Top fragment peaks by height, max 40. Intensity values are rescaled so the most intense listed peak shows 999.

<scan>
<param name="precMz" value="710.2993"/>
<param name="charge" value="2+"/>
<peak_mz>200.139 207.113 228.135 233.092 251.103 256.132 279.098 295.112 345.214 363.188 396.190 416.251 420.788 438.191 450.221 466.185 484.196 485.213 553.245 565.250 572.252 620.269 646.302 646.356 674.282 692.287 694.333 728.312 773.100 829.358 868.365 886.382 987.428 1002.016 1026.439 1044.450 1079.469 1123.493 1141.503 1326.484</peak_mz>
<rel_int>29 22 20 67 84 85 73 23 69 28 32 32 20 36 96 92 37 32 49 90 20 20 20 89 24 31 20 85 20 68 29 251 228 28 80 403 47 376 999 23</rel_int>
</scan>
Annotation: 363.188 [y3 +SEK]; 450.221 [y4 +S]; 565.250 [y5 +D]; 728.312 [y6 +Y]; 829.358 [y7 +T]; 886.382 [y8 +G]; 987.428 [y9 +T]; 1044.450 [y10 +G]; 1141.503 [y11 +P]; 279.098 [b2 +YD]; 692.287 [b7]; 868.365 [y8-H2O]; 485.213 [y9-H2O 2+]; 1026.439 [y10-H2O]; 1123.493 [y11-H2O]; 674.282 [b7-H2O]; 251.103 [a2]; 256.132 [int(PGT)]
Plausible peptides:
1) YDPGTGTYDSSEK (prob. 0.99)
Mods: none
Formula: C60H86N14O26
Calculated monoisotopic mass: 1418.5838 Da
Precursor mass error: +0.2 ppm
Bond coverage: 9 of 12
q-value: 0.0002
Source protein: Polyphosphatidylinositol phosphatase INP53 (INP53, Q12271)
Species: Saccharomyces cerevisiae

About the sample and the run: The sample material stems from Saccharomyces cerevisiae. Conditions of this sample: material: affinity pull-down eluate. Protein cleavage by trypsin. These spectra were measured on Orbitrap Fusion Lumos. Processing: isotope clusters collapsed and converted to charge 1; other peaks left as measured.